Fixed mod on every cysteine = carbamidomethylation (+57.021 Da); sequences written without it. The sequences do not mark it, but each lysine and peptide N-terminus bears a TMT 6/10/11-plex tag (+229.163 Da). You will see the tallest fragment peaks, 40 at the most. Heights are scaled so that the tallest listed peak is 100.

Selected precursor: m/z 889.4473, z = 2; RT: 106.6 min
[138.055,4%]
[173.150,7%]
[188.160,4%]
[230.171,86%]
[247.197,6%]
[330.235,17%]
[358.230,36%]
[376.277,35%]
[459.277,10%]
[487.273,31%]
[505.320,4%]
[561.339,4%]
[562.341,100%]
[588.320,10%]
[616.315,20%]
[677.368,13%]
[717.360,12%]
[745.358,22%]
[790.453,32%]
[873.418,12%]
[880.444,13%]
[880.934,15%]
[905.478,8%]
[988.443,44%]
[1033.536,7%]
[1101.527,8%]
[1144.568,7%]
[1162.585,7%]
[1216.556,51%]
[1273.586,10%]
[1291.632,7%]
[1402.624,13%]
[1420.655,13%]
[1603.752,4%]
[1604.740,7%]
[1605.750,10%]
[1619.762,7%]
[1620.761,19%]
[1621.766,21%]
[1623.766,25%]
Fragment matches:
  376.277 y1
  505.320 y2
  562.341 y3
  677.368 y4
  790.453 y5
  905.478 y6
  1033.536 y7
  1162.585 y8
  1291.632 y9
  358.230 b1
  487.273 b2
  616.315 b3
  745.358 b4
  873.418 b5
  988.443 b6
  1101.527 b7
  1216.556 b8
  1273.586 b9
  1402.624 b10
  1144.568 y8-H2O
  330.235 a1
  459.277 a2
  588.320 a3
  717.360 a4
  880.444 prec-H2O 2+
  880.934 prec-NH3 2+
  230.171 tag ion
ID: QEEEQDLDGEK (0.99)
Mods: only the fixed ones; Chemical formula: C68[13C]8H122N16[15N]2O30; Calculated monoisotopic mass: 1776.8783 Da; Precursor mass error: +1.0 ppm; Intensity explained: 83%; Bonds covered: 10 of 10; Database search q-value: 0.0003; Species: Homo sapiens; Measured neutral mass: 1776.880 Da

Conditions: This one is from Homo sapiens. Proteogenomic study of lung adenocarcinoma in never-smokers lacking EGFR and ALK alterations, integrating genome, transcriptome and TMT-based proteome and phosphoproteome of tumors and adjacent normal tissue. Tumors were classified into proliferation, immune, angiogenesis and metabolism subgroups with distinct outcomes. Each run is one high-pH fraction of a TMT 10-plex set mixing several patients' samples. Sample details: material: lung tissue; clinical group: never-smoker lung adenocarcinoma without EGFR or ALK alteration; extract: tryptic peptides, high-pH reversed-phase fraction, global proteome; fraction: 18. The peptides come from proteins digested with trypsin. Acquisition details: instrument Q Exactive, fragmentation HCD.